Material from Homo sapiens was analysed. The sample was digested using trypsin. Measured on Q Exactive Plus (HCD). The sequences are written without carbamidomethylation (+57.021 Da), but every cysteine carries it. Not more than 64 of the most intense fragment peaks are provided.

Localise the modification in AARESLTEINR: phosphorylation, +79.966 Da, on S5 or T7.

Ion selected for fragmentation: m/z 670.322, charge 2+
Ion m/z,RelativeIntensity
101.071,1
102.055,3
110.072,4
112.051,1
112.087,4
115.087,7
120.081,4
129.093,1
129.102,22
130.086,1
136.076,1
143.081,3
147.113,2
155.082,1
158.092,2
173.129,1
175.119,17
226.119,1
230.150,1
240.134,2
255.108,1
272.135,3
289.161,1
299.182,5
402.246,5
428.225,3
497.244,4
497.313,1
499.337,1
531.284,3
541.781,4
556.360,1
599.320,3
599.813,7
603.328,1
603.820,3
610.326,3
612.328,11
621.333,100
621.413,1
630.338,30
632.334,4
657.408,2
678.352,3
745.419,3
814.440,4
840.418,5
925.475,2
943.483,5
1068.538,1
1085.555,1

Take y5 at 632.334 and y6 at 745.419: this evidence fits S5 and not T7. S5 carries the modification: AARES(+79.97)LTEINR.

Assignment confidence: high, 99%
Matched peaks:
y1	175.119
y2	289.161
y3	402.246
y4	531.284
y5	632.334
y6	745.419
b2	143.081
b3	299.182
b4	428.225
y1-17	158.092
y2-17	272.135
y7-98	814.440
y8-98	943.483
b5-98	497.244
b6-98	610.326
b8-98	840.418
a2	115.087
precursor-98^2	621.333
imm. E	102.055
imm. R-17	112.087